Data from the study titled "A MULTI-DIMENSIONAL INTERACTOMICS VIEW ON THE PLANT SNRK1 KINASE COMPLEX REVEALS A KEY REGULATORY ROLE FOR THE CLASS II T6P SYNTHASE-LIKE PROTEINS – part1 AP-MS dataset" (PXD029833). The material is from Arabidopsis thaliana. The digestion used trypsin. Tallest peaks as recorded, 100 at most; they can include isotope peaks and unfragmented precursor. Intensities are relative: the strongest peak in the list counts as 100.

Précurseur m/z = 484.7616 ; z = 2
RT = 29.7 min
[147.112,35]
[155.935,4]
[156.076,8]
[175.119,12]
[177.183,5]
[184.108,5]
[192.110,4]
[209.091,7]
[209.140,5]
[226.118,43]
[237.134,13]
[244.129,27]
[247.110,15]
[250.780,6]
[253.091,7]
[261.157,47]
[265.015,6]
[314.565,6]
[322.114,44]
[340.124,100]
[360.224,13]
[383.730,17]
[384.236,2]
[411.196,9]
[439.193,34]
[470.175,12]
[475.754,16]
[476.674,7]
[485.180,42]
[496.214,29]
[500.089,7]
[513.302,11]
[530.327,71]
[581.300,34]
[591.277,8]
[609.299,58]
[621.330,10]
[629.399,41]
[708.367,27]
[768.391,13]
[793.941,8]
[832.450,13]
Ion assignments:
mz,ion
147.112,y1 +K
261.157,y2 +N
360.224,y3 +V
530.327,y5 +GL
629.399,y6 +V
383.730,y7 2+ +H
340.124,b3 +SDH
439.193,b4 +V
496.214,b5 +G
609.299,b6 +L
708.367,b7 +V
244.129,y2-NH3
513.302,y5-NH3
322.114,b3-H2O
411.196,a4
581.300,a6
475.754,p-H2O 2+
209.140,internal HV-CO
237.134,internal HV
253.091,internal DH
384.236,y7 2+ M+1
Shortlist:
  SDHVGLVNK: almost certain
Modifications: none
Molecular formula: C41H69N13O14
Bonds covered: 7 of 8
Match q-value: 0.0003
Observed mass: 967.509 Da
Order not fixed by the main ion series: S1-D2